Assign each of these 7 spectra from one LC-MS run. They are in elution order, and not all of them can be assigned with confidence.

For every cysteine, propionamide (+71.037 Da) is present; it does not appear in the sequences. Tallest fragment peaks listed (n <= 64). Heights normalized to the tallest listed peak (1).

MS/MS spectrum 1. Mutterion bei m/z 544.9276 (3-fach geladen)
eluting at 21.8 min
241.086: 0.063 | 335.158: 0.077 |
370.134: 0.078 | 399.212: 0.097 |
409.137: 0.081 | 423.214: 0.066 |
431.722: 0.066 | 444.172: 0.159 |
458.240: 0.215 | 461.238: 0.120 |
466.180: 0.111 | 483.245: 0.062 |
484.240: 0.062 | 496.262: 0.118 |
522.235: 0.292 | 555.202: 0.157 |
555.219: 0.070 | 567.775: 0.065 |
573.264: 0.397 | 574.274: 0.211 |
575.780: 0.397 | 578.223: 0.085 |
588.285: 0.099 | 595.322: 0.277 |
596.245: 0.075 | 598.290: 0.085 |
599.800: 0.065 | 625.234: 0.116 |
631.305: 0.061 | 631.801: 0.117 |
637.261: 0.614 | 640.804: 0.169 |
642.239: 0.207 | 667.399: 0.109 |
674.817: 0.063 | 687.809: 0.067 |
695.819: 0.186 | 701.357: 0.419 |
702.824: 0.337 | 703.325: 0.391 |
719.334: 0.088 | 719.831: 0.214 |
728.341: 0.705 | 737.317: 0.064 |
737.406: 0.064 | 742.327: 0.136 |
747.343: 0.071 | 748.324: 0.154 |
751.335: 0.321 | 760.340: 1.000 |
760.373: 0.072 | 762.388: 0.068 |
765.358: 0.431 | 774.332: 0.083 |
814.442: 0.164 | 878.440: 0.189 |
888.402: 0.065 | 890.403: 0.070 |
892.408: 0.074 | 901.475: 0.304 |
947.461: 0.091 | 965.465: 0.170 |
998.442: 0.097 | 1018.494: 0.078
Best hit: LEEE(-18.01)GQSLKDEM(+15.99)AR, medium, 70%; else LEE(-18.01)EGQSLKDEM(+15.99)AR, very low, 20%
Too few site-determining ions to place the modification firmly.
Organism: Homo sapiens
Peak annotations for the first candidate: y4 = 522.235, y5 = 637.261, y6 = 765.358, y7 = 878.440, y8 = 965.465, y8 2+ = 483.245, y10 2+ = 575.780, y12 2+ = 695.819, y13 2+ = 760.340, y4-CH4SO = 458.240, y5-CH4SO = 573.264, y6-CH4SO = 701.357, y6-H2O = 747.343, y6-NH3 = 748.324, y7-CH4SO = 814.442, y8-CH4SO = 901.475, y8-H2O = 947.461, y13-CH4SO 2+ = 728.341, y13-H2O 2+ = 751.335, b7-H2O = 737.317

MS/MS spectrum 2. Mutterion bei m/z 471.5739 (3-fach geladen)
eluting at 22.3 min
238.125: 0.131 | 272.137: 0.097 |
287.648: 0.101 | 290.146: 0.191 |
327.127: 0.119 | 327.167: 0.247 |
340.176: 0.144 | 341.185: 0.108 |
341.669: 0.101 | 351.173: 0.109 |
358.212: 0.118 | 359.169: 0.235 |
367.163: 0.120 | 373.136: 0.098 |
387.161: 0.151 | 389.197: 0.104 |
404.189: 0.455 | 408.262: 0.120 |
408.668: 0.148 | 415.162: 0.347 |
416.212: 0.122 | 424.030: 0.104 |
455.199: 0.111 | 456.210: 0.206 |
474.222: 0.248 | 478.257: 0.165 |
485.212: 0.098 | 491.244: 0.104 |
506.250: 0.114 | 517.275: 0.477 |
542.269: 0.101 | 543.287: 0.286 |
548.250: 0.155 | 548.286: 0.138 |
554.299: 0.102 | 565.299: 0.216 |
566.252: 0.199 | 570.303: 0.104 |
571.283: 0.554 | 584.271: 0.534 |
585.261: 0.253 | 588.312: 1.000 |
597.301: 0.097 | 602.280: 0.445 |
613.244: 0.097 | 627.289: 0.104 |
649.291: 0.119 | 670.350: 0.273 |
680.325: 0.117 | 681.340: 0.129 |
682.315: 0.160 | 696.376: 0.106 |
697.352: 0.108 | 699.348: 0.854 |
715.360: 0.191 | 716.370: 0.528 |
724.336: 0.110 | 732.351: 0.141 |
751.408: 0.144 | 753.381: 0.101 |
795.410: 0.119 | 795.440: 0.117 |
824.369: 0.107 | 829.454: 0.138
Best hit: S(-18.01)EKEQLQALNDR, very low, 35%; else SE(-18.01)KEQLQALNDR, very low, 25%; else SEKE(-18.01)QLQALNDR, very low, 15%; else anything else, very low, 25%
Too few site-determining ions to place the modification firmly.
Peak annotations for the first candidate: y2 = 290.146, y3 = 404.189, y4 = 517.275, y5 = 588.312, y6 = 716.370, y7 = 829.454, b3 = 327.167, b4 = 456.210, b5 = 584.271, b6 = 697.352, y2-H2O = 272.137, y3-NH3 = 387.161, y5-H2O = 570.303, y5-NH3 = 571.283, y6-NH3 = 699.348, b5-H2O = 566.252, b6-NH3 = 680.325, b6-H2O 2+ = 340.176

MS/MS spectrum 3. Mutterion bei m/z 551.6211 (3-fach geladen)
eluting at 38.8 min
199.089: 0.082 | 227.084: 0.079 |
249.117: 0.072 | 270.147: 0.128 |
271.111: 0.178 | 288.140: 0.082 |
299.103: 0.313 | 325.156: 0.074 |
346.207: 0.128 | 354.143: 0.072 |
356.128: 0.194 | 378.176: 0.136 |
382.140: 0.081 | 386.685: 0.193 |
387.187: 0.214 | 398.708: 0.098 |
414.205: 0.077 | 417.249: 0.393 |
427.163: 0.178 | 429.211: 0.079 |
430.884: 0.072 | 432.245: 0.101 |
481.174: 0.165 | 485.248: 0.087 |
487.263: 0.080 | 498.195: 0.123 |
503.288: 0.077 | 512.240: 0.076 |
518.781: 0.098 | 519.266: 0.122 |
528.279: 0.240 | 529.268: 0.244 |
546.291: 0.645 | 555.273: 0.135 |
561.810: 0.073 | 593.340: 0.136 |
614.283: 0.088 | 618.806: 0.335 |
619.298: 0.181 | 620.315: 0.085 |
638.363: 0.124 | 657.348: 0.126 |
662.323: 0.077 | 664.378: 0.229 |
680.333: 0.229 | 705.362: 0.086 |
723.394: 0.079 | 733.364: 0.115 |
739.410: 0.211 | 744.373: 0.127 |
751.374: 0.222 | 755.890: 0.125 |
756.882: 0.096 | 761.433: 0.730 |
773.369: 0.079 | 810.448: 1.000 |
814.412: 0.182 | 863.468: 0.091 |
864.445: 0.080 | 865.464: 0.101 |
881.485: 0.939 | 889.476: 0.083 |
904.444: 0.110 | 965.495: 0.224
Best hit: AATSRYTLNFE(-18.01)AAQK, low, 50%; else AATSRYT(-18.01)LNFEAAQK, very low, 10%; else anything else, low, 40%
Too few site-determining ions to place the modification firmly.
Peak annotations for the first candidate: y3 = 346.207, y4 = 417.249, y5 = 528.279, y12 2+ = 705.362, y13 2+ = 755.890, b5 = 487.263, b7 = 751.374, b11 2+ = 618.806, y7-NH3 2+ = 386.685, b7-H2O = 733.364

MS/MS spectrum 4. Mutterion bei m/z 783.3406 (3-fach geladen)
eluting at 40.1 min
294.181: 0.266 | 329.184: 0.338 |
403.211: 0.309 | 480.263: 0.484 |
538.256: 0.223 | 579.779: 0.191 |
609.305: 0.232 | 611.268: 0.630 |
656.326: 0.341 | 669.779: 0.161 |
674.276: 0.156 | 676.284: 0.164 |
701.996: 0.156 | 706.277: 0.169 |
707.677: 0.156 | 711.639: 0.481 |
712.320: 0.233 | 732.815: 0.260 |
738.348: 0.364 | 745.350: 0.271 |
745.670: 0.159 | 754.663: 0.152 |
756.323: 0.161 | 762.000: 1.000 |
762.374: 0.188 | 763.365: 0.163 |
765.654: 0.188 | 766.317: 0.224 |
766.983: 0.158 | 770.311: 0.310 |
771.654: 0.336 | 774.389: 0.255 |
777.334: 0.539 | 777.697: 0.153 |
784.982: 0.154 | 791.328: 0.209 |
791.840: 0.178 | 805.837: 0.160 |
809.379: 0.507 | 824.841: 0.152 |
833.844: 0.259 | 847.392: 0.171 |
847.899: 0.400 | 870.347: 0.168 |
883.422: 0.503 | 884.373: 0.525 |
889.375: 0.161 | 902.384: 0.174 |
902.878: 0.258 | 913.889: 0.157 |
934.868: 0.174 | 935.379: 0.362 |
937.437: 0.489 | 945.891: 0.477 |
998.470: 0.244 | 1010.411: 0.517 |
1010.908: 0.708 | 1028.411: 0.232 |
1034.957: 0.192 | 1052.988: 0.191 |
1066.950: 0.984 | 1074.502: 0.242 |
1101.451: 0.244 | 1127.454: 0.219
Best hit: SQLESHSDQN(+0.98)M(+15.99)HQAEEWFK, fairly high, 85%; else SQLESHSDQ(+0.98)NM(+15.99)HQAEEWFK, very low, 10%
Too few site-determining ions to place the modification firmly.
Mods: deamidation on N10 and oxidation on M11 | Calculated mass: 2346.9811 Da | Mass error: +8.0 ppm | Bonds covered: 15 of 18 | Organism: Homo sapiens
Peak annotations for the first candidate: y2 = 294.181, y3 = 480.263, y4 = 609.305, y5 = 738.348, y6 = 809.379, y7 = 937.437, y8 = 1074.502, y9 2+ = 611.268, y11 2+ = 732.815, y13 2+ = 833.844, y14 2+ = 902.384, y15 2+ = 945.891, y16 2+ = 1010.411, y17 2+ = 1066.950, y17 3+ = 711.639, b3 = 329.184, b8 = 884.373, b10 = 1127.454, b12 2+ = 706.277, b13 2+ = 770.311, b14 2+ = 805.837, b15 2+ = 870.347, b16 2+ = 934.868, b18 2+ = 1101.451, y13-H2O 2+ = 824.841, y15-CH4SO 2+ = 913.889, y17-CH4SO 2+ = 1034.957, precursor-CH4SO 3+ = 762.000, precursor-H2O 3+ = 777.334, y14 2+ 13C = 902.878, y16 2+ 13C = 1010.908

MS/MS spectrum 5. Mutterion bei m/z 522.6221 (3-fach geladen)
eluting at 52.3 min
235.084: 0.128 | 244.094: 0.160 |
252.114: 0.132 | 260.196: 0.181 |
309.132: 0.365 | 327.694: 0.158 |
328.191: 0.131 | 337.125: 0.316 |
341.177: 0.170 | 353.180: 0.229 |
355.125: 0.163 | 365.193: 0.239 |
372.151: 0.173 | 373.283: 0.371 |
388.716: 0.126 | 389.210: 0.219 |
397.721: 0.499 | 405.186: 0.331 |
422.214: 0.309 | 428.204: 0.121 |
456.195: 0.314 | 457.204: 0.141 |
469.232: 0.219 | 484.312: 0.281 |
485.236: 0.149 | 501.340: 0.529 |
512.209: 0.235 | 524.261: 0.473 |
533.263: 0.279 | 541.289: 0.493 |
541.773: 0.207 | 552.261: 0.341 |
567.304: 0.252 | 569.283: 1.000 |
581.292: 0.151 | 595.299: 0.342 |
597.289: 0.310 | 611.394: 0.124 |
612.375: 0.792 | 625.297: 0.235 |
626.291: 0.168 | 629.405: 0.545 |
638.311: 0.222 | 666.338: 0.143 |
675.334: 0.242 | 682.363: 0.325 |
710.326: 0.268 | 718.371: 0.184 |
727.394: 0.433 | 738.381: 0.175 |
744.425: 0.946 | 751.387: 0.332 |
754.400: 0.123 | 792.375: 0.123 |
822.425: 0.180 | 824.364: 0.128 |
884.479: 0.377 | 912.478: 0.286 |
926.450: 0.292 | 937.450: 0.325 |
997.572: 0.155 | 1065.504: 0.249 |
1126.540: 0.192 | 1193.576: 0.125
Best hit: INHGFLS(-18.01)ADQQLIK, fairly high, 90%
Mods: dehydration on S7 | Calculated mass: 1564.8362 Da | Mass error: +5.3 ppm | Bonds covered: 10 of 13 | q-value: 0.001 | Organism: Homo sapiens
Peak annotations: y2 = 260.196, y3 = 373.283, y4 = 501.340, y5 = 629.405, y6 = 744.425, y8 = 884.479, y9 = 997.572, b3 = 365.193, b4 = 422.214, b5 = 569.283, b6 = 682.363, b7 = 751.387, b8 = 822.425, b9 = 937.450, b9 2+ = 469.232, b10 = 1065.504, b10 2+ = 533.263, b11 = 1193.576, b11 2+ = 597.289, y4-NH3 = 484.312, y5-NH3 = 612.375, y6-NH3 = 727.394, y13-NH3 2+ = 718.371, b4-NH3 = 405.186, b5-NH3 = 552.261, b10-H2O 2+ = 524.261, a5 = 541.289, internal DQ = 244.094, internal NHG = 309.132, internal DQQ = 372.151, internal DQQL = 485.236

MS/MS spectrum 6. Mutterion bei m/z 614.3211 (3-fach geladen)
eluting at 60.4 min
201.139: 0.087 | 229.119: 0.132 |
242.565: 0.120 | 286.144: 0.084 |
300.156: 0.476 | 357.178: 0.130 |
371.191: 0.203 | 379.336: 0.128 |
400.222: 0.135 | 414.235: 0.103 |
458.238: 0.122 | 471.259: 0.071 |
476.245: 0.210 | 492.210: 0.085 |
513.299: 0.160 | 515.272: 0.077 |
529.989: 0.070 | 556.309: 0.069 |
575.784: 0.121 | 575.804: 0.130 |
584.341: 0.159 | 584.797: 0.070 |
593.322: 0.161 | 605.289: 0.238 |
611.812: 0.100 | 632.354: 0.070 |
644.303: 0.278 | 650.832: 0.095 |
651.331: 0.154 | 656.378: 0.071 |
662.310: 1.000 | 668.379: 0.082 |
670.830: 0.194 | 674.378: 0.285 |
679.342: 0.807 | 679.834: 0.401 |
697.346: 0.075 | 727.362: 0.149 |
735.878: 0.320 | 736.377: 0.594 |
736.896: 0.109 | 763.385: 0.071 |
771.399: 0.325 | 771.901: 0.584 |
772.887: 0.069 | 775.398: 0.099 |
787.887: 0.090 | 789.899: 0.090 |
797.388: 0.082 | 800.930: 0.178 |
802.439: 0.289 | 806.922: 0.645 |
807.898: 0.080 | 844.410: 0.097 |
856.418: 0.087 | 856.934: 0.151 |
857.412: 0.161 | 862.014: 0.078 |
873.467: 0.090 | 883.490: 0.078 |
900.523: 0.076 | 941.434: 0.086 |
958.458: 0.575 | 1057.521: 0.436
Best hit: DLAALGDKVNS(-18.01)LGETAER, fairly high, 90%
Mods: dehydration on S11 | Calculated mass: 1839.9327 Da | Mass error: +4.8 ppm | Bonds covered: 13 of 17 | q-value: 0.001 | Organism: Homo sapiens
Peak annotations: y4 = 476.245, y5 = 605.289, y6 = 662.310, y7 = 775.398, y8 = 844.410, y9 = 958.458, y10 = 1057.521, y11 2+ = 593.322, y12 2+ = 650.832, y13 2+ = 679.342, y14 2+ = 735.878, y15 2+ = 771.399, y16 2+ = 806.922, b2 = 229.119, b3 = 300.156, b4 = 371.191, b9 = 883.490, y4-H2O = 458.238, y6-H2O = 644.303, y9-NH3 = 941.434, y11-NH3 2+ = 584.797, y13-NH3 2+ = 670.830, y14-NH3 2+ = 727.362, internal ALGD = 357.178, internal GDKV = 400.222, internal LGDK = 414.235, y15 2+ 13C = 771.901

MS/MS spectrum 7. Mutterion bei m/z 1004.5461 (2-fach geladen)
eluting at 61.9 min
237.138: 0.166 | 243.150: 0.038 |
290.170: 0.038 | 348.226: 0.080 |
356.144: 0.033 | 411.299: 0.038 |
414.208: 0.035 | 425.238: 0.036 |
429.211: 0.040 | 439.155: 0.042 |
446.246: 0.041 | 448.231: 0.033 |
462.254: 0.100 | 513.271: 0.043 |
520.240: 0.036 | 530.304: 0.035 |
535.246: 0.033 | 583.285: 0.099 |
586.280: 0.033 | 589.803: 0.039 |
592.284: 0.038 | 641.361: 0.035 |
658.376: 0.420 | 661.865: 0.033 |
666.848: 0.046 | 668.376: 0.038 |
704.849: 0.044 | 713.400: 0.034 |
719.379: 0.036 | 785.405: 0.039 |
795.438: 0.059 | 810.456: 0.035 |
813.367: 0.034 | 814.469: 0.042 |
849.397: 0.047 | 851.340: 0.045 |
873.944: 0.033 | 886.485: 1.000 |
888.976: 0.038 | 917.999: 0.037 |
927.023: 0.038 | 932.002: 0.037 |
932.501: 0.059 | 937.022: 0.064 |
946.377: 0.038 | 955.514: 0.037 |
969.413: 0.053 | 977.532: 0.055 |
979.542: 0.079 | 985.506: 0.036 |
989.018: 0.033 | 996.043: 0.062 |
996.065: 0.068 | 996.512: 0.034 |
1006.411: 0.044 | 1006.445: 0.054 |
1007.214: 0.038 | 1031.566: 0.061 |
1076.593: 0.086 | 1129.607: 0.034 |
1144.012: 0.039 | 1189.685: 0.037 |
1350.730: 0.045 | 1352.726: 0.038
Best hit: HVPGGGSVQIVYK(+27.99)PVDLSK, fairly high, 90%
Mods: formylation on K13 | Calculated mass: 2007.0789 Da | Mass error: -0.6 ppm | Bonds covered: 9 of 18 | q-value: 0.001 | Organism: Homo sapiens
Peak annotations: y4 = 462.254, y6 = 658.376, y7 = 814.469, y8 = 977.532, y9 = 1076.593, y10 = 1189.685, y17 2+ = 886.485, b2 = 237.138, b5 = 448.231, b7 = 592.284, b10 = 932.501, b11 = 1031.566, b13 = 1350.730, precursor-NH3 2+ = 996.043, internal PVDL = 425.238

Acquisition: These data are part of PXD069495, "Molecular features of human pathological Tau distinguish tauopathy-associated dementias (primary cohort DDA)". Taxon: Homo sapiens. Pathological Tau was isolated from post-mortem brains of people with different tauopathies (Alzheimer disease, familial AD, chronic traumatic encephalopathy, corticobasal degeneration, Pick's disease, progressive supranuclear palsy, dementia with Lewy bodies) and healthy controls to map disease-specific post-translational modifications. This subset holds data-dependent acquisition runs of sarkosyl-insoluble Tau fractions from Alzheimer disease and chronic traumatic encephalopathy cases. Enzymatic digestion was performed using trypsin. Instrument used: timsTOF Pro.